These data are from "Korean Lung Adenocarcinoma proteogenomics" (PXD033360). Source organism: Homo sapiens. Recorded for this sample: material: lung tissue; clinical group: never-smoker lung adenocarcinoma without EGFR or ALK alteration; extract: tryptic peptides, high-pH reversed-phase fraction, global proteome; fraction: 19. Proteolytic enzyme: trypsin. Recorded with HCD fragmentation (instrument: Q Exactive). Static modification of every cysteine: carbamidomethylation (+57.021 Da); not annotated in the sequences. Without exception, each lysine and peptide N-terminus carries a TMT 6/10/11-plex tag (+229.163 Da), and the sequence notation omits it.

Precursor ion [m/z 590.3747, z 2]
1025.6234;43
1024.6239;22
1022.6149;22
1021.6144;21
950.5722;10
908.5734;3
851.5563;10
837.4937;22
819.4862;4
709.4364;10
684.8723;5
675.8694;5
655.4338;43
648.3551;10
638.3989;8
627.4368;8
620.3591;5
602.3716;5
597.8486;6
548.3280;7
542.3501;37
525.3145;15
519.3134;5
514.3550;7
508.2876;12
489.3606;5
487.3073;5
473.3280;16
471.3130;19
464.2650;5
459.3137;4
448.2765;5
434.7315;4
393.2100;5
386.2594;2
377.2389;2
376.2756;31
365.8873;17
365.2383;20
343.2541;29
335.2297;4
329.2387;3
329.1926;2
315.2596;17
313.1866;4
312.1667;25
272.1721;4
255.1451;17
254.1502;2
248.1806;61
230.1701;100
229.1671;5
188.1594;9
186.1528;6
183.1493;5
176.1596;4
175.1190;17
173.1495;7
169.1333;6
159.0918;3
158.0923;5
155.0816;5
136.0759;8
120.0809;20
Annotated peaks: y1 +R = 175.1190, y2 +P = 272.1721, y3 +G = 329.1926, y5 +PV = 525.3145, y6 +L = 638.3989, y7 +A = 709.4364, y8 +Q = 837.4937, b1 +L = 343.2541, b2 +Q = 471.3130, b3 +A = 542.3501, b4 +L = 655.4338, b6 +PV = 851.5563, b7 +G = 908.5734, y1-NH3 = 158.0923, y2-NH3 = 255.1451, y3-NH3 = 312.1667, y5-NH3 = 508.2876, a1 = 315.2596, a3 = 514.3550, a4 = 627.4368, int(PVG) = 254.1502, int(QAL) = 313.1866, cleaved tag = 230.1701
Best match: LQALPVGPR 99%
Formula: C51[13C]4H95N14[15N]O13
Calculated mass: 1178.7338 Da
Precursor error: +0.9 ppm
Cleavages seen: 7 of 8
From protein: FYVE, RhoGEF and PH domain-containing protein 3 (FGD3, Q5JSP0)
Location: 32-40
Neutral mass: 1178.735 Da